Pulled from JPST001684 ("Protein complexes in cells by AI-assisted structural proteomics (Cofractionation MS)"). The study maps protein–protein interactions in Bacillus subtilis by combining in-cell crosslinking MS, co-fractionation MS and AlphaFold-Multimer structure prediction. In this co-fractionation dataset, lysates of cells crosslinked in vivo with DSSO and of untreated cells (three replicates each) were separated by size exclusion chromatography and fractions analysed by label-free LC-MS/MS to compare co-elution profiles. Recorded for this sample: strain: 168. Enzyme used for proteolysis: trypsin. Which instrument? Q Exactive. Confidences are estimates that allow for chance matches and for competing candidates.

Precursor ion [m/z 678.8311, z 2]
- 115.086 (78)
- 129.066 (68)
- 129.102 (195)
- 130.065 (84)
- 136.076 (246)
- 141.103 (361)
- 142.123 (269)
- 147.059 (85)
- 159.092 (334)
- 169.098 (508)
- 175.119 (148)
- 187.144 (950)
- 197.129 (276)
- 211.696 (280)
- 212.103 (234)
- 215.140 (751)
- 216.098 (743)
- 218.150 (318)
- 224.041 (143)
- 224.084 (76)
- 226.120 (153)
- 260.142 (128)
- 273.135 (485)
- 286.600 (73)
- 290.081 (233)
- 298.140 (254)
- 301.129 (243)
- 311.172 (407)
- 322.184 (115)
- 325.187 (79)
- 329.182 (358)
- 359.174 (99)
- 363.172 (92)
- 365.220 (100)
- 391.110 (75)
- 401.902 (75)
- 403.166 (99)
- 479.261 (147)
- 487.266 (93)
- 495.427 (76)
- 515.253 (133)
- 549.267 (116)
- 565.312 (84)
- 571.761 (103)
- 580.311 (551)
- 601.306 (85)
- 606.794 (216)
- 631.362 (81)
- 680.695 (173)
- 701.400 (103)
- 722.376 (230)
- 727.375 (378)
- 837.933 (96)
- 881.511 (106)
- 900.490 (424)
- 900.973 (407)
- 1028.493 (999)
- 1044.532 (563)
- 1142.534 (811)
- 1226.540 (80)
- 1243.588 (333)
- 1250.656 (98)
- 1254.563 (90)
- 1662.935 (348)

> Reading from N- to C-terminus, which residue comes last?
Lysine, i.e. K.

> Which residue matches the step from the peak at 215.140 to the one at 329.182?
For a gap of 114.042, the match is asparagine (N), with residue mass 114.043.

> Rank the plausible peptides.
* ITNWN(+0.98)FTNFAK - 0.98

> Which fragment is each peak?
  218.15 y2
  365.22 y3
  479.26 y4
  580.31 y5
  727.38 y6
  1028.49 y8
  1142.53 y9
  571.76 y9++
  1243.59 y10
  215.14 b2
  329.18 b3
  515.25 b4
  129.10 y1-H2O
  1226.54 y10-NH3
  197.13 b2-H2O
  311.17 b3-H2O
  187.14 a2
  487.27 a4
  216.10 internal-TN
  273.14 internal-NW-CO
  301.13 internal-NW
  159.09 imm. W

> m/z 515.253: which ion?
Peak at m/z 515.253, assigned b4: the first 4 residues (ITNW), charge 1+.

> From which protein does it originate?
Iron-sulfur cluster assembly protein SufD (sufD, O32165), residues 51 to 61.

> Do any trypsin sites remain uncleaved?
It has none.

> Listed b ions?
b2, b3 and b4.